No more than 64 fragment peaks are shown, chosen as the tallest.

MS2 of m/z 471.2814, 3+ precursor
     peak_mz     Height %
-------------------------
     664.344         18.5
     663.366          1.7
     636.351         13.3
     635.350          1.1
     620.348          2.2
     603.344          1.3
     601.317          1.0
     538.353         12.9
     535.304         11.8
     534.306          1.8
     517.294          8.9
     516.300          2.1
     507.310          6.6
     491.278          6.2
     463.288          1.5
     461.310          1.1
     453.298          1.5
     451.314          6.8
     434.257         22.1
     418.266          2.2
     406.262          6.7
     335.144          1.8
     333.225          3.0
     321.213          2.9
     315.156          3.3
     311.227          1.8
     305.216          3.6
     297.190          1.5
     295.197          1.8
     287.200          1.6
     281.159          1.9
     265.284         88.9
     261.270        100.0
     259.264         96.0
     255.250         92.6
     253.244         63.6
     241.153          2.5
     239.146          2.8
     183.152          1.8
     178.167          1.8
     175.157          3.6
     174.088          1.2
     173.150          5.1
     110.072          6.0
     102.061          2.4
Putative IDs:
#1 [TMTpro]-ETEPISK[TMTpro] (prob. 95%)
Modified residues: a TMTpro tag on the N-terminus and a TMTpro tag on K7 | Elemental formula: C50[13C]14H108N10[15N]4O20 | Precursor mass error: +0.6 ppm | Backbone bonds with an ion: 5 of 6 | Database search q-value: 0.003 | Protein match: Xaa-Pro aminopeptidase 1 (Xpnpep1, A0A8C2MYB7) | Protein positions: 663-669 | Residues whose order the peaks leave open: P4-I5
Explained peaks: whole tag = 305.216, a1 = 406.262, b1 = 434.257, y1 = 451.314, a2 = 507.310, b2-H2O = 517.294, b2 = 535.304, y2 = 538.353, a3 = 636.351, b3 = 664.344

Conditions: Taxon: Cricetulus griseus. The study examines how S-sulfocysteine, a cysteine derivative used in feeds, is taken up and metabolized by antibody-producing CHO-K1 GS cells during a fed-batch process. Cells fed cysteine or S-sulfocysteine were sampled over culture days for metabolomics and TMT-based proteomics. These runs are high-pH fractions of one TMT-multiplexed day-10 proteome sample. Sample conditions: run type: fraction series; strain: CHO-K1 GS; material: cells; extract: tryptic peptides, high pH reversed-phase fraction; fraction: fraction 1. The digestion used trypsin. Acquired on timsTOF Pro.